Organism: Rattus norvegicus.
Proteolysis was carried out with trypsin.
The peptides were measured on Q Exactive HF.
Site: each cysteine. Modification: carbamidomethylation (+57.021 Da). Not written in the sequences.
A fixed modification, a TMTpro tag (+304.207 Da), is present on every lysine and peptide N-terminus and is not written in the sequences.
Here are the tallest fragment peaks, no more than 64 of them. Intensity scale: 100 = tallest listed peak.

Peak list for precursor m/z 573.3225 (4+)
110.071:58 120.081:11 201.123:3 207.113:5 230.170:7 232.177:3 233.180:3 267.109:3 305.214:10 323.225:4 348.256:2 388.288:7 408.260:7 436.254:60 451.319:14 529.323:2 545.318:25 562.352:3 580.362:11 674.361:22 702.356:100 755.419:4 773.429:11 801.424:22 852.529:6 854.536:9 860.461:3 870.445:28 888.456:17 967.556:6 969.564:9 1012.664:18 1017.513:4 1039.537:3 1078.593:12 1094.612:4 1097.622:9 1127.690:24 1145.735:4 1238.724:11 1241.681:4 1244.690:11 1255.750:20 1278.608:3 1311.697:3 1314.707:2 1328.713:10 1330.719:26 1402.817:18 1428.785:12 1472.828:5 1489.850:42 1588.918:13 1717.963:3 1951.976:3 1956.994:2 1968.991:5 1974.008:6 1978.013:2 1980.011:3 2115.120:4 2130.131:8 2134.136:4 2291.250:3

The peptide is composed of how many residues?
Residues: 11.

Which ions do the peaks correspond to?
110.071 is immonium H, 120.081 is immonium F, 267.109 is int HE, 305.214 is cleaved tag, 408.260 is a1, 436.254 is b1, 451.319 is y1, 545.318 is a2, 562.352 is y2-H2O, 580.362 is y2, 674.361 is a3, 702.356 is b3, 773.429 is a4, 801.424 is b4, 860.461 is a5, 870.445 is b5-H2O, 888.456 is b5, 1012.664 is y3, 1017.513 is b6-H2O, 1127.690 is y4, 1238.724 is y5-NH3, 1255.750 is y5, 1278.608 is b8, 1402.817 is y6, 1472.828 is y7-NH3, 1489.850 is y7, 1588.918 is y8, 1717.963 is y9

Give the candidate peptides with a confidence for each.
MHEVSFQDKEK
Posterior probability: 99%

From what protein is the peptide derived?
Kinesin heavy chain isoform 5C (Kif5c, P56536), residues 676 to 686.

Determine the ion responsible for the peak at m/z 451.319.
m/z 451.319: y1, the last residue (K), charge 1+.